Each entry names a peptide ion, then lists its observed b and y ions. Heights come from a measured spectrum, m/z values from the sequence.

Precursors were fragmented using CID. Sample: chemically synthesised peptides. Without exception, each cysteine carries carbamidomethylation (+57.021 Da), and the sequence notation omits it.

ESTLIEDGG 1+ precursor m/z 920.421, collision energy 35
(318.1296 2%) = b_3+|(377.1303 3%) = y_4+|(431.2137 16%) = b_4+|(490.2144 29%) = y_5+|(544.2977 62%) = b_5+|
(603.2985 9%) = y_6+|(673.3403 43%) = b_6+|(704.3461 17%) = y_7+|(788.3672 100%) = b_7+|(791.3781 4%) = y_8+|
(845.3887 54%) = b_8+

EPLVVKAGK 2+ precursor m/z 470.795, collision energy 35
(147.1128 3%) = y_1+|(204.1343 6%) = y_2+|(227.1026 2%) = b_2+|(275.1714 16%) = y_3+|(301.2052 2%) = y_6++|
(340.1867 2%) = b_3+|(357.7473 36%) = y_7++|(397.7422 1%) = b_8++|(403.2664 50%) = y_4+|(406.2737 76%) = y_8++|
(439.2551 10%) = b_4+|(502.3347 100%) = y_5+|(538.3235 2%) = b_5+|(601.4032 25%) = y_6+|(666.4185 2%) = b_6+|
(714.4872 15%) = y_7+|(794.4771 12%) = b_8+

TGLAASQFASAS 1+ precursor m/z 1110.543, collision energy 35
(414.2347 2%) = b_5+|(501.2667 3%) = b_6+|(610.2831 5%) = y_6+|(629.3253 8%) = b_7+|(697.3151 6%) = y_7+|
(768.3522 5%) = y_8+|(776.3937 25%) = b_8+|(839.3893 5%) = y_9+|(847.4308 41%) = b_9+|(934.4629 36%) = b_10+|
(952.4734 8%) = y_10+|(1005.5000 100%) = b_11+

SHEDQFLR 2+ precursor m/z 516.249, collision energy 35
(175.1190 4%) = y_1+|(225.0982 58%) = b_2+|(288.2030 3%) = y_2+|(354.1408 16%) = b_3+|(435.2714 7%) = y_3+|
(469.1678 14%) = b_4+|(472.7329 46%) = y_7++|(563.3300 23%) = y_4+|(597.2263 3%) = b_5+|(678.3569 36%) = y_5+|
(744.2947 3%) = b_6+|(807.3995 100%) = y_6+|(857.3788 5%) = b_7+

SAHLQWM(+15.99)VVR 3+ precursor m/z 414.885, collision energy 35
(159.0764 7%) = b_2+|(175.1190 6%) = y_1+|(187.1315 5%) = y_3++|(260.6492 13%) = y_4++|(269.1426 4%) = b_5++|
(274.1874 28%) = y_2+|(296.1353 6%) = b_3+|(353.6889 47%) = y_5++|(362.1823 31%) = b_6++|(373.2558 100%) = y_3+|
(409.2194 1%) = b_4+|(435.7000 43%) = b_7++|(474.2602 4%) = y_7++|(485.2342 12%) = b_8++|(520.2912 38%) = y_4+|
(534.7684 5%) = b_9++|(537.2780 30%) = b_5+|(542.7897 6%) = y_8++|(578.3082 1%) = y_9++|(706.3705 8%) = y_5+|
(723.3573 9%) = b_6+|(870.3927 3%) = b_7+

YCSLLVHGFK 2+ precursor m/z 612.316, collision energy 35
(294.1812 2%) = y_2+|(324.1013 24%) = b_2+|(351.2027 12%) = y_3+|(411.1333 7%) = b_3+|(450.7687 3%) = y_8++|
(465.7287 2%) = b_8++|(488.2616 26%) = y_4+|(524.2173 2%) = b_4+|(530.7841 17%) = y_9++|(587.3300 23%) = y_5+|
(637.3014 4%) = b_5+|(700.4141 27%) = y_6+|(736.3698 6%) = b_6+|(813.4981 20%) = y_7+|(873.4287 14%) = b_7+|
(900.5302 100%) = y_8+|(930.4502 2%) = b_8+|(1060.5608 4%) = y_9+|(1077.5186 9%) = b_9+

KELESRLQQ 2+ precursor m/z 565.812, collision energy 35
(258.1448 14%) = b_2+|(275.1350 3%) = y_2+|(371.2289 9%) = b_3+|(372.2060 3%) = b_6++|(388.2191 3%) = y_3+|
(428.7480 3%) = b_7++|(437.2431 5%) = y_7++|(492.7773 61%) = b_8++|(500.2715 10%) = b_4+|(501.7644 17%) = y_8++|
(544.3202 12%) = y_4+|(631.3522 53%) = y_5+|(743.4046 12%) = b_6+|(760.3948 39%) = y_6+|(856.4887 18%) = b_7+|
(873.4789 100%) = y_7+|(984.5472 27%) = b_8+|(1002.5214 78%) = y_8+

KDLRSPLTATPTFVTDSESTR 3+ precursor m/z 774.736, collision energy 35
(357.2133 10%) = b_3+|(363.1987 10%) = y_3+|(447.7118 5%) = y_8++|(456.2691 10%) = b_8++|(492.2412 29%) = y_4+|
(513.3143 5%) = b_4+|(542.3115 100%) = b_10++|(579.2733 33%) = y_5+|(590.8379 10%) = b_11++|(620.2962 86%) = y_11++|
(641.3617 19%) = b_12++|(670.8201 10%) = y_12++|(694.3002 38%) = y_6+|(697.3992 10%) = b_6+|(706.3386 24%) = y_13++|
(714.8959 33%) = b_13++|(756.8625 43%) = y_14++|(764.4301 48%) = b_14++|(795.3479 90%) = y_7+|(810.4832 10%) = b_7+|
(814.9540 24%) = b_15++|(861.9308 19%) = y_16++|(872.4674 24%) = b_16++|(894.4163 62%) = y_8+|(911.5309 10%) = b_8+|
(915.9835 10%) = b_17++|(980.5048 10%) = b_18++|(982.5680 19%) = b_9+|(983.4974 19%) = y_18++|(1040.0394 24%) = y_19++|
(1041.4847 76%) = y_9+|(1083.6157 57%) = b_10+|(1097.5530 19%) = y_20++|(1142.5323 19%) = y_10+|(1239.5852 90%) = y_11+|
(1340.6328 5%) = y_12+

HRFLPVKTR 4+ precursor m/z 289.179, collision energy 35
(138.5870 4%) = y_2++|(147.5873 6%) = b_2++|(175.1190 18%) = y_1+|(185.4448 2%) = b_4+++|(200.7991 2%) = y_5+++|
(202.6344 3%) = y_3++|(221.1215 2%) = b_3++|(276.1666 64%) = y_2+|(277.6635 43%) = b_4++|(294.1673 4%) = b_2+|
(300.6950 6%) = y_5++|(326.1899 100%) = b_5++|(327.1994 13%) = b_8+++|(339.5503 5%) = y_8+++|(375.7241 37%) = b_6++|
(404.2616 18%) = y_3+|(430.7713 3%) = y_7++|(439.7716 13%) = b_7++|(441.2357 2%) = b_3+|(554.3198 4%) = b_4+